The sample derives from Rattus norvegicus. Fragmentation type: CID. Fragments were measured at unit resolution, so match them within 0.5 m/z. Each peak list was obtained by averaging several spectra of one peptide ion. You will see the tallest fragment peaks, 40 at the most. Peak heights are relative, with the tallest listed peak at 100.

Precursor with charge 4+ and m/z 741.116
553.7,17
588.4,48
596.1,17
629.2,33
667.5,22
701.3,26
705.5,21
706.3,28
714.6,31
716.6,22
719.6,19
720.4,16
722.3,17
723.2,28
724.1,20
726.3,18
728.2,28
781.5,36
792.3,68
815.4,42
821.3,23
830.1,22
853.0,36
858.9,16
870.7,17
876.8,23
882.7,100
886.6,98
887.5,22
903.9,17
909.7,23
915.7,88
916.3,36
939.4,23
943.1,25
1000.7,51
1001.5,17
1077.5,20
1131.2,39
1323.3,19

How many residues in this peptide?
Residue count: 28.

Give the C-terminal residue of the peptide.
It is lysine (K).

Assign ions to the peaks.
y6 = 588.4, y7 = 701.3, y8 = 815.4, y10 = 1077.5, y11^2 = 596.1, b6 = 726.3, b15^2 = 781.5, b16^2 = 830.1, b16^3 = 553.7, b17^2 = 886.6, b18^2 = 943.1, b18^3 = 629.2, b19^2 = 1000.7, b19^3 = 667.5, b20^3 = 716.6, b21^2 = 1131.2, b22^3 = 792.3, b24^3 = 858.9, b25^2 = 1323.3, b25^3 = 882.7, b26^3 = 915.7, b27^3 = 939.4

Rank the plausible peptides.
RHDSTEPSSTSSSSDPILDFNISLAVAK
Confidence: 0.99

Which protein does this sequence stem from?
Na(+)/H(+) exchange regulatory cofactor NHE-RF1 (Nherf1, Q9JJ19), residues 302 to 329.

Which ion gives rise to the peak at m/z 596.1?
The peak at m/z 596.1 is the ion y11^2, which here means the last 11 residues (LDFNISLAVAK), charge 2+.

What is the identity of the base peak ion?
m/z 882.7, ion b25^3, the first 25 residues (RHDSTEPSSTSSSSDPILDFNISLA), charge 3+.

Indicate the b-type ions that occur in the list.
b6, b15, b16, b17, b18, b19, b20, b21, b22, b24, b25, b26 and b27.